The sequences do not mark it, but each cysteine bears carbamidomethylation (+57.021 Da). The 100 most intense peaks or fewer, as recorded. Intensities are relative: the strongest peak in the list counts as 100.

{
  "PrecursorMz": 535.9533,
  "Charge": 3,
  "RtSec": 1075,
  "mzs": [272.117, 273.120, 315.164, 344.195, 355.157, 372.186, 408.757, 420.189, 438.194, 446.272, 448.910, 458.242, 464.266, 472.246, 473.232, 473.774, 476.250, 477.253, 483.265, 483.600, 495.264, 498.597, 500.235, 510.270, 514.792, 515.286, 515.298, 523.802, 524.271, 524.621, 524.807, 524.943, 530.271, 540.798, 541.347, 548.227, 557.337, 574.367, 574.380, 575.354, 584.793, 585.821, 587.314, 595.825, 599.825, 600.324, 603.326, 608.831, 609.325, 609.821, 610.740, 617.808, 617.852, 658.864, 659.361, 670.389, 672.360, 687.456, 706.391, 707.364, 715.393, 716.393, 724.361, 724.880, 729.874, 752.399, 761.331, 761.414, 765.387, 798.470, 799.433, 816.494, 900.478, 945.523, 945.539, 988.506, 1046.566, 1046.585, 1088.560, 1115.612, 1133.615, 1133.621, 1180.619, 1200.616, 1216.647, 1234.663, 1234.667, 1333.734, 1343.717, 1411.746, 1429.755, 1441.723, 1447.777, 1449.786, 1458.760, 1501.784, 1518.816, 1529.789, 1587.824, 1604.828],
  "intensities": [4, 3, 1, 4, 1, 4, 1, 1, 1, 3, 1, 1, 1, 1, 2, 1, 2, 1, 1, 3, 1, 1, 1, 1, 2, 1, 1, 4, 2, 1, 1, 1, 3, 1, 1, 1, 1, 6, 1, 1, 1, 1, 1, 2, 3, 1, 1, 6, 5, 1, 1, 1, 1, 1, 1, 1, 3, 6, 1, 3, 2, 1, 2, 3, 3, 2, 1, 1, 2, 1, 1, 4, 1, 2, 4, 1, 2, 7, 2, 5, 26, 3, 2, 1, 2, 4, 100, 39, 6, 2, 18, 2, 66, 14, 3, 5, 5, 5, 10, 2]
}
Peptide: SANVTSTEEIKGNKK
Chance of being right: 0.99
Formula: C66H116N20O26
Calculated monoisotopic mass: 1604.8370 Da
Precursor error: +0.7 ppm
Explained intensity: 51%
Backbone bonds with an ion: 11 of 14
Precursor neutral mass: 1604.838 Da
Stretches of unproven order: G12-K15
Fragment ions: 1447.777 (y13), 1333.734 (y12), 1133.615 (y10), 1429.755 (y13-H2O), 1046.585 (y9), 574.367 (y5), 608.831 (y11-H2O++), 687.456 (y6), 609.325 (y11-NH3++), 1501.784 (y14-NH3), 1115.612 (y10-H2O), 1518.816 (y14), 344.195 (a4), 372.186 (b4), 1234.663 (y11), 523.802 (y9++), 945.539 (y8), 816.494 (y7), 446.272 (y4), 530.271 (precursor-NH3+++), 1441.723 (b14-H2O), 1216.647 (y11-H2O), 715.393 (y13-H2O++), 473.232 (b5), 514.792 (y9-H2O++), 557.337 (y5-NH3), 483.265 (y13+++), 658.864 (y12-NH3++), 659.361 (y12-NH3++ M+1), 515.286 (y9-NH3++), 464.266 (y8-H2O++), 355.157 (b4-NH3), 408.757 (y7++), 515.298 (y9-H2O++ M+1), 609.821 (y11-NH3++ M+1)

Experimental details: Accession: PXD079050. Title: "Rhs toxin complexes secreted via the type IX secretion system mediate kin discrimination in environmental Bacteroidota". The specimen is from Chryseobacterium nematophagum. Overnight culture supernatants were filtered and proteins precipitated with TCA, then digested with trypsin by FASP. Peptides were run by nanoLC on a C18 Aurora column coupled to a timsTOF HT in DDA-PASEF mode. Recorded for this sample: material: culture supernatant (secreted proteins); genotype: wild type; time: overnight culture; extract: TCA precipitation. The proteins had been digested by trypsin. The mass spectrometer used for acquisition was timsTOF HT.